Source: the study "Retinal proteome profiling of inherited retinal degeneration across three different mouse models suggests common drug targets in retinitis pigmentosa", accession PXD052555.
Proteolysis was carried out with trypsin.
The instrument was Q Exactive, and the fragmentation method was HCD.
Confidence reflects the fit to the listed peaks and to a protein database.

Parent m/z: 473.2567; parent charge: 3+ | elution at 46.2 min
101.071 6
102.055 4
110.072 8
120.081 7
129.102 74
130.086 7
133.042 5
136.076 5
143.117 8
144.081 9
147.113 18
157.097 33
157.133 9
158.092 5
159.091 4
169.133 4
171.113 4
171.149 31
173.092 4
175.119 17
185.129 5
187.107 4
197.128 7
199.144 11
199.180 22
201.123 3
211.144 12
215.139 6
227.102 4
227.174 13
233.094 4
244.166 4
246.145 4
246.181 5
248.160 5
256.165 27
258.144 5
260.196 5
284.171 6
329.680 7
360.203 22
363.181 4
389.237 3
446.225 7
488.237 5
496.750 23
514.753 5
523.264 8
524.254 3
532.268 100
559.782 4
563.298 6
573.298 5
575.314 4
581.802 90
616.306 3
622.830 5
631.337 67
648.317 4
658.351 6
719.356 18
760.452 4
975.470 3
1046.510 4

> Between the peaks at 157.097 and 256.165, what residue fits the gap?
Gap: 99.068 | Match: valine (V) | Residue mass: 99.068

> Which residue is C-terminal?
Arginine, written R.

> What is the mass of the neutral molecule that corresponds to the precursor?
1416.748 Da, which is the difference m/z − 1.00728 multiplied by 3.

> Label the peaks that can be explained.
175.119: y1 +R
363.181: y3 +MG
563.298: y5 +TV
360.203: y6^2 +R
446.225: y8^2 +GD
496.750: y9^2 +T
532.268: y10^2 +A
581.802: y11^2 +V
631.337: y12^2 +V
157.097: b2 +GV
256.165: b3 +V
158.092: y1-17
975.470: y9-17
488.237: y9-17^2
1046.510: y10-17
523.264: y10-18^2
622.830: y12-17^2
129.102: a2
143.117: VA-28 internal
171.113: VA internal
171.149: VV-28 internal
173.092: AT internal
199.144: VV internal
201.123: TV internal

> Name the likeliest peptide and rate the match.
GVVVATGDRTVMGR 99%

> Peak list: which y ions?
y1, y3, y5, y6, y8, y9, y10, y11 and y12.

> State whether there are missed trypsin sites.
1 (after R9).

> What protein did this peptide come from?
Sodium/potassium-transporting ATPase subunit alpha-3 (Atp1a3, Q6PIC6), residues 246 to 259.

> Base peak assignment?
Peak m/z 532.268 -> y10^2: the last 10 residues (ATGDRTVMGR), charge 2+.